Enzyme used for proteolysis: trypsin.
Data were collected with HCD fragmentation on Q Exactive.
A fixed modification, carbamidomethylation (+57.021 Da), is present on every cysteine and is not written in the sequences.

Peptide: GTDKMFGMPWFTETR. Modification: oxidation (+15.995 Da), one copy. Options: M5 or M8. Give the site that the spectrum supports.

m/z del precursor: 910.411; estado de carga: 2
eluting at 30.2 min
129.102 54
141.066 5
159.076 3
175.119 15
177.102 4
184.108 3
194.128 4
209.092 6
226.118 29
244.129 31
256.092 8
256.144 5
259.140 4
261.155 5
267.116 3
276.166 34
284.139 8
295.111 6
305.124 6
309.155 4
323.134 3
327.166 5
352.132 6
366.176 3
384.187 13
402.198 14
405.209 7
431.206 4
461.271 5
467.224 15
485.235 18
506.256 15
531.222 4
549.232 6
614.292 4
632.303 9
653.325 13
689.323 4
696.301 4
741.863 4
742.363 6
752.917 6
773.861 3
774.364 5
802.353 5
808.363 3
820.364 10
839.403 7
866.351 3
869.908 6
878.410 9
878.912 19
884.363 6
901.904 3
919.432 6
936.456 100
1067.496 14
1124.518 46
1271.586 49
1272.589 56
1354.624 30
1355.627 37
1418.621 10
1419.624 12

The site is M5, that is, GTDKM(ox)FGMPWFTETR. The modification must be on M5, not on M8, to fit y8 at 1067.496, y9 at 1124.518 and y10 at 1271.586.

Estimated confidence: very strong, 99%
Fragment assignments:
mz,ion
141.066,b2-H2O
159.076,b2
175.119,y1
244.129,int DK
256.092,b3-H2O
256.144,int PW-CO
259.140,y2-NH3
267.116,int M(ox)F-CO
276.166,y2
284.139,int PW
295.111,int M(ox)F
352.132,int M(ox)FG
384.187,b4-H2O
402.198,b4
405.209,y3
431.206,int PWF
485.235,b5-CH4SO
506.256,y4
531.222,b5-H2O
549.232,b5
632.303,b6-CH4SO
653.325,y5
689.323,b7-CH4SO
696.301,b6
741.863,y12-CH4SO++
742.363,y12-CH4SO++ isotope
773.861,y12++
774.364,y12++ isotope
820.364,b8-CH4SO
839.403,y6
866.351,b8-H2O
878.410,precursor-CH4SO++
884.363,b8
901.904,precursor-NH3++
919.432,y7-NH3
936.456,y7
1067.496,y8
1124.518,y9
1271.586,y10
1272.589,y10 isotope
1354.624,y11-CH4SO
1355.627,y11-CH4SO isotope
1418.621,y11
1419.624,y11 isotope